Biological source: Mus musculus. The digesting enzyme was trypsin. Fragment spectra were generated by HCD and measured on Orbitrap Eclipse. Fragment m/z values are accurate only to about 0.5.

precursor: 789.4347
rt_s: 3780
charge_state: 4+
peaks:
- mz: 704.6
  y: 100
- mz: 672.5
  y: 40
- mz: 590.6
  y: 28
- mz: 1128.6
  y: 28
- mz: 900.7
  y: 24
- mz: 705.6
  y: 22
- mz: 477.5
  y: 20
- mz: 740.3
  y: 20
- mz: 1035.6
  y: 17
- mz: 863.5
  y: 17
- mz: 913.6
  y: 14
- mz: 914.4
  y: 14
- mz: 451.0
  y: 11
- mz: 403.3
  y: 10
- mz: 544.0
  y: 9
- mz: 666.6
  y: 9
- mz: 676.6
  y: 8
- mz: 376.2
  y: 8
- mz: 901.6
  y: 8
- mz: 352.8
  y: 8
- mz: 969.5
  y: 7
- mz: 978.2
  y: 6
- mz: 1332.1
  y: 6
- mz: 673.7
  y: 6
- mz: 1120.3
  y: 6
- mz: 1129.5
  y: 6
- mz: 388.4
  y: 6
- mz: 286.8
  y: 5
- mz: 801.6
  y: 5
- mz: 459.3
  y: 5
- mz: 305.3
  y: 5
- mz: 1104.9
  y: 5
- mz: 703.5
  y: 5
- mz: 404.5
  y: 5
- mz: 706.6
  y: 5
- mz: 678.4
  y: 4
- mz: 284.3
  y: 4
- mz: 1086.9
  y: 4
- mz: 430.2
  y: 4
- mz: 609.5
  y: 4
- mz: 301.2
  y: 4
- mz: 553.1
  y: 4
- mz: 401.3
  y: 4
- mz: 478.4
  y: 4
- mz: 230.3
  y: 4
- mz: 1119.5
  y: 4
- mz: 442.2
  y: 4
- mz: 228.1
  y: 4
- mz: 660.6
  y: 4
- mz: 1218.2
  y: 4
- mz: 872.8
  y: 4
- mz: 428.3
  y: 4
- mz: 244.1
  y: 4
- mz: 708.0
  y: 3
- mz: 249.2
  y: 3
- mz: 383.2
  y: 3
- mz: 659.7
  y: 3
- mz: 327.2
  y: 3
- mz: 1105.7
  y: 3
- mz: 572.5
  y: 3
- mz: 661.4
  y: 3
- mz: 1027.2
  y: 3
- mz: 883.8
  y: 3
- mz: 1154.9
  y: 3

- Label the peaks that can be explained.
  m/z 403.3: y(3) +VER
m/z 672.5: y(6) +PGD
m/z 1104.9: y(7) +K[TMTpro]
m/z 553.1: y(7)++
m/z 666.6: y(9)++ +NL
m/z 740.3: y(10)++ +F
m/z 913.6: y(13)++ +TFV
m/z 978.2: y(14)++ +E
m/z 477.5: b(2) +[TMTpro]-AT
m/z 590.6: b(3) +L
m/z 704.6: b(4) +N
m/z 801.6: b(5) +P
m/z 900.7: b(6) +V
m/z 451.0: b(6)++
m/z 572.5: b(3)-H2O
m/z 883.8: b(6)-NH3
m/z 676.6: a(4)
m/z 544.0: b(7)++ or y(7)-H2O++
m/z 478.4: b(2) iso1
m/z 673.7: y(6) iso1
m/z 705.6: b(4) iso1
m/z 901.6: b(6) iso1
m/z 1105.7: y(7) iso1

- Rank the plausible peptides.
  [TMTpro]-ATLNPVWNETFVFNLK[TMTpro]PGDVER - 99%

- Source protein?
  Protein kinase C gamma type (Prkcg, P63318), residues 217 to 238.

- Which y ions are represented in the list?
  y3, y6, y7, y9, y10, y13 and y14.